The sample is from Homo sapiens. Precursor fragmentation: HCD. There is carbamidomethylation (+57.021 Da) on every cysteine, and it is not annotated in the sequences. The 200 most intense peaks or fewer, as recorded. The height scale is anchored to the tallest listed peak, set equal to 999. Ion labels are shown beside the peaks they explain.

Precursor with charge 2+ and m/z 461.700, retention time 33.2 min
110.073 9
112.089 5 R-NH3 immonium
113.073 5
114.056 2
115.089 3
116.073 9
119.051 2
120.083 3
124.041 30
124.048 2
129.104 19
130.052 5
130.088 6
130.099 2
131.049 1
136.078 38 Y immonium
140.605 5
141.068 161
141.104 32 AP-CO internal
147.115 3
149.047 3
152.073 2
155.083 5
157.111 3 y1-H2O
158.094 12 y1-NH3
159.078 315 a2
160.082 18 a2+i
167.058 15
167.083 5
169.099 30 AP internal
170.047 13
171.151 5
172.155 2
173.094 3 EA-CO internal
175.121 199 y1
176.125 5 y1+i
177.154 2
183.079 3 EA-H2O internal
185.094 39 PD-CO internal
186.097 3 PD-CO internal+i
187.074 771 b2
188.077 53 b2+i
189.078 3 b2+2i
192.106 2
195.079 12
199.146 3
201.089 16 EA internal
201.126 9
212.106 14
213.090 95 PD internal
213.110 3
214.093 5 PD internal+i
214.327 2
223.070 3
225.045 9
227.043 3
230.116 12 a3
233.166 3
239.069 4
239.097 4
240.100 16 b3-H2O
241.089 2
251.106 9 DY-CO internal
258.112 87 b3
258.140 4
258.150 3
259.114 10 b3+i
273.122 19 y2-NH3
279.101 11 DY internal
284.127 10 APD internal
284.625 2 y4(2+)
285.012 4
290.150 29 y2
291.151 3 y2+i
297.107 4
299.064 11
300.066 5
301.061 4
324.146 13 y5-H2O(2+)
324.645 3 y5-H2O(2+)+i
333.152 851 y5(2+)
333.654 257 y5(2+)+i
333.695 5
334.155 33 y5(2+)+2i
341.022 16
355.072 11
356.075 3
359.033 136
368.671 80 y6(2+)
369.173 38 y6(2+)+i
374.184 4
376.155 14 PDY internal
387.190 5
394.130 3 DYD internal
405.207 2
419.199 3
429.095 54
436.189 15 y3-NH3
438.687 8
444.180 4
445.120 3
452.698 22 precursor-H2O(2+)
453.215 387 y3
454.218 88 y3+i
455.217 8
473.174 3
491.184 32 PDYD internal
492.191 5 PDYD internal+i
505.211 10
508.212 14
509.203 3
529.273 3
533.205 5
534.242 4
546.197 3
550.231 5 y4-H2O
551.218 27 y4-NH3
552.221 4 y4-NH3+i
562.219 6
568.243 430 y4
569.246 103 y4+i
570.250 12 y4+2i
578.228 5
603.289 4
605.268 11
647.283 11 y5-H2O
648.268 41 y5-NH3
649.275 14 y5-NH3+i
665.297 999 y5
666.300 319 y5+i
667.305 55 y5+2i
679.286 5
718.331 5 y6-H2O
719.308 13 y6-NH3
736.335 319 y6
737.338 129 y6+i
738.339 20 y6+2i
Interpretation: GEAPDYDR
Chance of being right: 0.99
Modifications: none
Bond coverage: 6 of 7
Protein: Glutathione S-transferase Mu 3 (GSTM3, P21266)
Organism: Homo sapiens
Order not fixed by the main ion series: G1-E2